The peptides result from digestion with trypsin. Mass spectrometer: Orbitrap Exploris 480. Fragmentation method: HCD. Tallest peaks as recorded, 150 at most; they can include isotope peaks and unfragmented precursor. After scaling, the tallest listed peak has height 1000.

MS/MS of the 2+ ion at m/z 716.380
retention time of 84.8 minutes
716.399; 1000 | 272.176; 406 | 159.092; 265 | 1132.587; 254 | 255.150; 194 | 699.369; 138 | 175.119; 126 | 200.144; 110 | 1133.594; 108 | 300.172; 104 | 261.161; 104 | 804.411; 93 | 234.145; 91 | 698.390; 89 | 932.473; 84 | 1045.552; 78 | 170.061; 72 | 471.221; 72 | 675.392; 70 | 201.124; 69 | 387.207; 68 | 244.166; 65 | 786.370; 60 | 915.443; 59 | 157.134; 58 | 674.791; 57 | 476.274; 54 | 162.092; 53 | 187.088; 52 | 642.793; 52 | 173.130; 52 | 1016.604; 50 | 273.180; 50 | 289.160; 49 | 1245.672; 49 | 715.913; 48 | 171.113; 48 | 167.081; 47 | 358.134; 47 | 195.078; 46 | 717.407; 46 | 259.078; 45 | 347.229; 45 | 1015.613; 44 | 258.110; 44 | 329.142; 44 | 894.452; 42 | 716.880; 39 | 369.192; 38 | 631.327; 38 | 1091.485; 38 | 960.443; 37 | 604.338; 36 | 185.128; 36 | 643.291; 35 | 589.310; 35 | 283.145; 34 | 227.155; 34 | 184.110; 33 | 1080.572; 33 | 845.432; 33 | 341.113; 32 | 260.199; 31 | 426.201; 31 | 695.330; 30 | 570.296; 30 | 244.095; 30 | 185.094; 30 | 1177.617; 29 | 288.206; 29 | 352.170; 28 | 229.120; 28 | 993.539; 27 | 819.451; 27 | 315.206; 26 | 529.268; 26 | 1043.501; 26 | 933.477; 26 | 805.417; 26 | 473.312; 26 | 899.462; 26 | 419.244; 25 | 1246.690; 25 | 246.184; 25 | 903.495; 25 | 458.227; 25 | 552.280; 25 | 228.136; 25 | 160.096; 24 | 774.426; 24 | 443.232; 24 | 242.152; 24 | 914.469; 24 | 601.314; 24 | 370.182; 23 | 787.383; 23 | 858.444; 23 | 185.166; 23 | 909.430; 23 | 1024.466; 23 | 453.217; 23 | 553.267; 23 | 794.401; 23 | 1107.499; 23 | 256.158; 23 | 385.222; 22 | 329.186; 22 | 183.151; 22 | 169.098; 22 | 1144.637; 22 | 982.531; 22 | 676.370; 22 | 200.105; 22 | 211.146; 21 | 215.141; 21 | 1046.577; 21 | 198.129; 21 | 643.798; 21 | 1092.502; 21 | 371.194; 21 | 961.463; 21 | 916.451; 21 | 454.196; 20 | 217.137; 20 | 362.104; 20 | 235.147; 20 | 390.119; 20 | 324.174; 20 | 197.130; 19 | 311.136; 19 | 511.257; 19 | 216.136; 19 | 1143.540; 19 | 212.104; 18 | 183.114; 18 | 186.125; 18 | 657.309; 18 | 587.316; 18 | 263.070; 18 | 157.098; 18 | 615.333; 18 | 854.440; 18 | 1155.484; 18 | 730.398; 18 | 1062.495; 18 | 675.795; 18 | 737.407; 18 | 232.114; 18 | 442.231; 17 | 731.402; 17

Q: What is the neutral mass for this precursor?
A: Subtract 1.00728 from the m/z and multiply the result by 2: 1430.745 Da.

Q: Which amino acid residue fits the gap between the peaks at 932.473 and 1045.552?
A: A residue mass of 113.084, that of leucine or isoleucine (L/I), matches the observed gap of 113.079.

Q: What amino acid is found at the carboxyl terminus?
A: Lysine, symbol K.

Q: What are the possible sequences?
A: WLSLQEAQEISK [high, 99%]

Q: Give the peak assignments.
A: W immonium (159.092), W immonium M+1 (160.096), y2-H2O (216.136), y2 (234.145), y2 M+1 (235.147), a2 (272.176), a2 M+1 (273.180), b2 (300.172), y6-H2O^2 (329.186), y3 (347.229), b3-H2O (369.192), internal LQE (371.194), b3 (387.207), internal LQEA (442.231), y8-NH3^2 (458.227), y4 (476.274), y5 (604.338), y7-NH3 (787.383), y7 (804.411), y7 M+1 (805.417), y8-H2O (914.469), y8-NH3 (915.443), y8-NH3 M+1 (916.451), y8 (932.473), y8 M+1 (933.477), y9 (1045.552), y10 (1132.587), y10 M+1 (1133.594), y11 (1245.672)

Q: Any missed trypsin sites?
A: No site was missed.

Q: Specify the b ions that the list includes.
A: b2 and b3.

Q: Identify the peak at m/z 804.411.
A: That's y7 at m/z 804.411, in other words the last 7 residues (EAQEISK), charge 1+.

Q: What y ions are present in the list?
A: y2, y3, y4, y5, y7, y8, y9, y10 and y11.